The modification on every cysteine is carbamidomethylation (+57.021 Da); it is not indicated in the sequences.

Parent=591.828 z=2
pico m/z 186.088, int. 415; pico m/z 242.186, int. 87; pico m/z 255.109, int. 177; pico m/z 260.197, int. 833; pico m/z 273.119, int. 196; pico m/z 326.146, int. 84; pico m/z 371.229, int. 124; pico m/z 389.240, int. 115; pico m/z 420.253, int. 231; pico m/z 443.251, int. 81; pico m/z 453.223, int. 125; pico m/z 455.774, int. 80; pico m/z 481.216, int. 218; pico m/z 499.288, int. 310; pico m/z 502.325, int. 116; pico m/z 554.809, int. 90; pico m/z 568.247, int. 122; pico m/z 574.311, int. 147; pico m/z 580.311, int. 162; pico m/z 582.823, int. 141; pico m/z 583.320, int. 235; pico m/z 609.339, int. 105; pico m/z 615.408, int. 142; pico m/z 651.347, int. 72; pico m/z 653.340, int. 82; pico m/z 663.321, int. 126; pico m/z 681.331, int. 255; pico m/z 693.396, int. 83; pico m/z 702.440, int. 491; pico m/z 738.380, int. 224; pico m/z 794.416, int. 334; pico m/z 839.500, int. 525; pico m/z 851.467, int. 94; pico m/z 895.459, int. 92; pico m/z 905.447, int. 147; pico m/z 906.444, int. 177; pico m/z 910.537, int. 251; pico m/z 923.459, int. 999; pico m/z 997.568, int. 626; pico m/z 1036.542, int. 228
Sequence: GQSAHSLLEIK
Est. probability: 99%
Lower-ranked matches: n/a
Modifications: none
Molecular formula: C51H87N15O17
Monoisotopic mass: 1181.6404 Da
Intensity explained: 88%
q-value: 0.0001
From protein: Fibroblast growth factor 19 (FGF19, O95750)
Taxon: Homo sapiens
Measured neutral mass: 1181.641 Da
Ion assignments: [(186.088, "b2"), (242.186, "y2-H2O"), (255.109, "b3-H2O"), (260.197, "y2"), (273.119, "b3"), (326.146, "b4-H2O"), (371.229, "y3-H2O"), (389.240, "y3"), (420.253, "y7++"), (443.251, "SLLE internal"), (453.223, "b9-H2O++"), (455.774, "y8++"), (481.216, "b5"), (499.288, "y9++"), (502.325, "y4"), (554.809, "y10-NH3++"), (568.247, "b6"), (582.823, "p-H2O++"), (583.320, "p-NH3++"), (615.408, "y5"), (653.340, "a7"), (663.321, "b7-H2O"), (681.331, "b7"), (702.440, "y6"), (794.416, "b8"), (839.500, "y7"), (895.459, "a9"), (905.447, "b9-H2O"), (910.537, "y8"), (923.459, "b9"), (997.568, "y9"), (1036.542, "b10")]

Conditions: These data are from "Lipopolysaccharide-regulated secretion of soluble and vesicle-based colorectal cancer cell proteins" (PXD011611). The sample analysed here came from Homo sapiens. Experimental condition: health: colorectal cancer. Enzyme used for proteolysis: trypsin. Instrument: Q Exactive; fragmentation: HCD.